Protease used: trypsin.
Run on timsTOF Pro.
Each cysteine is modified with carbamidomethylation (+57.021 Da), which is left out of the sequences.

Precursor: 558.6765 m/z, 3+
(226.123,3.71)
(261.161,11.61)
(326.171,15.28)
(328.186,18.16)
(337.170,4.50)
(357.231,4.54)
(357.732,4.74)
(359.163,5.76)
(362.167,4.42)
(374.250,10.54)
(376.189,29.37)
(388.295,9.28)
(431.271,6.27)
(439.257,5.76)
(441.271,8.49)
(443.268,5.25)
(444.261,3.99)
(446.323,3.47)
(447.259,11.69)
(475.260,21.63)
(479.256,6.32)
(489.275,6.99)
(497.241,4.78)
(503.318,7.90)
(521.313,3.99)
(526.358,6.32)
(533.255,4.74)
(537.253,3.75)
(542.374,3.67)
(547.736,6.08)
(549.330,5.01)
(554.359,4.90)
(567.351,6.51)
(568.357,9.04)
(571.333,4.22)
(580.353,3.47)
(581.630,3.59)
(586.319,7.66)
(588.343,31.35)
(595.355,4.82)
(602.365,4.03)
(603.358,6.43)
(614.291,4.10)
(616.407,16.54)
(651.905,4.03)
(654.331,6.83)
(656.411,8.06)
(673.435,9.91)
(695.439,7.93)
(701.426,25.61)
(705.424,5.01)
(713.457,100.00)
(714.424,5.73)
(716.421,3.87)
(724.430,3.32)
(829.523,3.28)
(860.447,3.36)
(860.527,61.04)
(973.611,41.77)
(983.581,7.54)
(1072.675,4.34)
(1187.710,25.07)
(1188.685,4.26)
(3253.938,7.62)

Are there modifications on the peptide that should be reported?
No reportable modification.

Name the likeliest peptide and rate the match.
ILFLDVLFPLDLKK
Match probability: 90%
Lower-ranked matches: none found

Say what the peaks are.
  388.30 y3
  503.32 y4
  616.41 y5
  713.46 y6
  357.23 y6++
  860.53 y7
  973.61 y8
  1072.68 y9
  1187.71 y10
  724.43 y12++
  374.25 b3
  602.37 b5
  701.43 b6
  695.44 y6-H2O
  673.44 a6
  261.16 int. LF
  326.17 int. PLD
  328.19 int. LDV
  376.19 int. FLD
  439.26 int. PLDL
  441.27 int. LDVL
  475.26 int. FLDV
  489.28 int. LFLD
  567.35 int. PLDLK

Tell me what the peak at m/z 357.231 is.
Ion: y6++. m/z: 357.231. Corresponds to the last 6 residues (PLDLKK), charge 2+.

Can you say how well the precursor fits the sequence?
Calculated m/z: 558.6795; error: -5.4 ppm.

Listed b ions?
b3, b5 and b6.

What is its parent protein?
PHD-type domain-containing protein (XAT740_LOCUS17707, A0A814N4J9, Adineta ricciae), residues 2504 to 2517 (other genes whose proteins hold it: 2).